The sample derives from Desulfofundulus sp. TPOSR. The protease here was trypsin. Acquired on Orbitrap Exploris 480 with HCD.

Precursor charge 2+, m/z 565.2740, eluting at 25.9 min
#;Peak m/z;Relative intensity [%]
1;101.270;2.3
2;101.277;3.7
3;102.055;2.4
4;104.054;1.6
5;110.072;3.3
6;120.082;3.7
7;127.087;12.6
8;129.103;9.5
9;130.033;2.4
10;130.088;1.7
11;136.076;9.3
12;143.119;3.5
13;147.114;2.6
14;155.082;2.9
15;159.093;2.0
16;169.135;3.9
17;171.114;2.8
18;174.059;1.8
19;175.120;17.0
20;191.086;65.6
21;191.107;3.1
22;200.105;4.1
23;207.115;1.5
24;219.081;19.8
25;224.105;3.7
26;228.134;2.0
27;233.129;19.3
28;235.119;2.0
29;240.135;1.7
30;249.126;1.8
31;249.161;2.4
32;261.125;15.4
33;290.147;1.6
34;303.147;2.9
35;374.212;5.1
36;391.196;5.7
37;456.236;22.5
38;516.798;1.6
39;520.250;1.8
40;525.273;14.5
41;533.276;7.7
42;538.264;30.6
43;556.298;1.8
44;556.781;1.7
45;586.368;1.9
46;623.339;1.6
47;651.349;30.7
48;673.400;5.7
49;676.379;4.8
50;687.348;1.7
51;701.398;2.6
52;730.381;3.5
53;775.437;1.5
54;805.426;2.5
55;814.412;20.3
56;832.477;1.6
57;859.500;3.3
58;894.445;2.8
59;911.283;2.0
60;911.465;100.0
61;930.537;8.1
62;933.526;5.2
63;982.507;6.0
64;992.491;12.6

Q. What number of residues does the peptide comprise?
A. Its length is 9 residues.

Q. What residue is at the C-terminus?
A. Arginine [R].

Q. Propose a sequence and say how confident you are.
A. M(+15.99)APYIFTDR
ID confidence: 99%
Lower-ranked matches: none

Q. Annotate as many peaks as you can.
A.
y7 911.47
a2 191.09
y5 651.35
y4 538.26
y7 2+ 456.24
y6 814.41
b2 219.08
y1 175.12
y4-NH3 2+ 261.13
internal-YIFT 525.27
imm Y 136.08
prec-CH4SO 2+ 533.28
y8 982.51
y3 391.20
internal-PYI 374.21
imm F 120.08
b2-CH4SO 155.08
y7-NH3 894.45
y4-H2O 520.25
internal-FT 249.13
y2 290.15
imm M 104.05

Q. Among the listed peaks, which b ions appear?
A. b2.